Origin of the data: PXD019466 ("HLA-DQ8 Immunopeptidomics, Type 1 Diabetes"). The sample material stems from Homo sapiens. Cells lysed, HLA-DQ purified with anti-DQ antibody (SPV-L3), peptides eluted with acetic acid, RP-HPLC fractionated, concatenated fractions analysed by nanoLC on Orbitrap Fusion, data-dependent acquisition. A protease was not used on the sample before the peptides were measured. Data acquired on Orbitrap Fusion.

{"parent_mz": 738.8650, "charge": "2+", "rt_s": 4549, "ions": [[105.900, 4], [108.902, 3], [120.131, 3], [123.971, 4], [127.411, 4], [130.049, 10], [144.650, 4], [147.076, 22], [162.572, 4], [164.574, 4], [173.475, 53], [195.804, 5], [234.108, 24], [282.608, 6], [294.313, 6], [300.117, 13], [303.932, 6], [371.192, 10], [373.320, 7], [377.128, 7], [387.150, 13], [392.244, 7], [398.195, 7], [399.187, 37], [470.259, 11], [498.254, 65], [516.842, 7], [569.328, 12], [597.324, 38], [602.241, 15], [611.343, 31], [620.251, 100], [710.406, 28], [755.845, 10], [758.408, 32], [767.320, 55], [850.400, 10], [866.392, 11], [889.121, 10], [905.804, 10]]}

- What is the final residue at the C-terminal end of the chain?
  It is glutamine (Q).

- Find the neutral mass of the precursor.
  Multiplying (m/z − 1.00728) by 2 gives a neutral mass of 1475.715 Da.

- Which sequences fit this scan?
  * VPSDVVIFPSSDSQ (prob. 99%)

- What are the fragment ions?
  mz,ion
147.076,y1
234.108,y2
620.251,y6
767.320,y7
399.187,b4
498.254,b5
597.324,b6
710.406,b7
130.049,y1-NH3
602.241,y6-H2O
371.192,a4
470.259,a5
569.328,a6
300.117,int. PSD
377.128,int. SSDS
387.150,int. PSSD
611.343,int. PSDVVI

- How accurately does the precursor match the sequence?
  m/z calculated: 738.8645. Resulting error: +0.7 ppm.

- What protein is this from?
  Lysosomal alpha-mannosidase (MAN2B1, O00754), residues 545 to 558.